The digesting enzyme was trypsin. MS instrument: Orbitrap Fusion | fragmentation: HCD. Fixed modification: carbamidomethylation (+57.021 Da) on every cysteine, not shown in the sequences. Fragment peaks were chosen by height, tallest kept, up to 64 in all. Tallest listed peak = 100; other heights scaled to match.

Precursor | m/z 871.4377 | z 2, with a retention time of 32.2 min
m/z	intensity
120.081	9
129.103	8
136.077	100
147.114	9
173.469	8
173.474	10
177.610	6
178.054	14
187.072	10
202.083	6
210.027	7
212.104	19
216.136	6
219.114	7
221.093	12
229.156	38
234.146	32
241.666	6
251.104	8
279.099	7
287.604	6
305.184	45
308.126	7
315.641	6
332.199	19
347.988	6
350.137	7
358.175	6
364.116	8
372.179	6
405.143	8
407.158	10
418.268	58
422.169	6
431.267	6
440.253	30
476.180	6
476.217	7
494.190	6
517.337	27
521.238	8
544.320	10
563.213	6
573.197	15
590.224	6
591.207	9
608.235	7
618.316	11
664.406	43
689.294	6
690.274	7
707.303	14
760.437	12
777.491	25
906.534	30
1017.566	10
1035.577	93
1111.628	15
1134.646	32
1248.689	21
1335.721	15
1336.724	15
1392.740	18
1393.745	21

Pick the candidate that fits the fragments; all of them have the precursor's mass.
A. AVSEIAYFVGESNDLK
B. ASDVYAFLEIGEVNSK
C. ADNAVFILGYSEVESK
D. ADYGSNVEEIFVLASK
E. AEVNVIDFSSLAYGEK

Option D: ADYGSNVEEIFVLASK. Matching the b and y ions to the spectrum gives 1 for A, 2 for B, 3 for C, 19 for D and 1 for E.

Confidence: 99%
Fragment matches: y1 at 147.11, y2 at 234.15, y3 at 305.18, y4 at 418.27, y5 at 517.34, y6 at 664.41, y7 at 777.49, y8 at 906.53, y9 at 1035.58, y10 at 1134.65, y11 at 1248.69, y12 at 1335.72, y13 at 1392.74, b2 at 187.07, b3 at 350.14, b4 at 407.16, b5 at 494.19, b6 at 608.24, b7 at 707.30, y1-H2O at 129.10, y2-H2O at 216.14, y9-H2O at 1017.57, b5-H2O at 476.18, b6-H2O at 590.22, b6-NH3 at 591.21, b7-H2O at 689.29, b7-NH3 at 690.27, internal SN at 202.08, internal YG at 221.09, internal DY-CO at 251.10, internal DY at 279.10, internal YGS at 308.13, internal GSNV at 358.18, internal EEI at 372.18, internal YGSN at 422.17, internal FVLA at 431.27, imm. F at 120.08, imm. Y at 136.08, y12 isotope at 1336.72, y13 isotope at 1393.75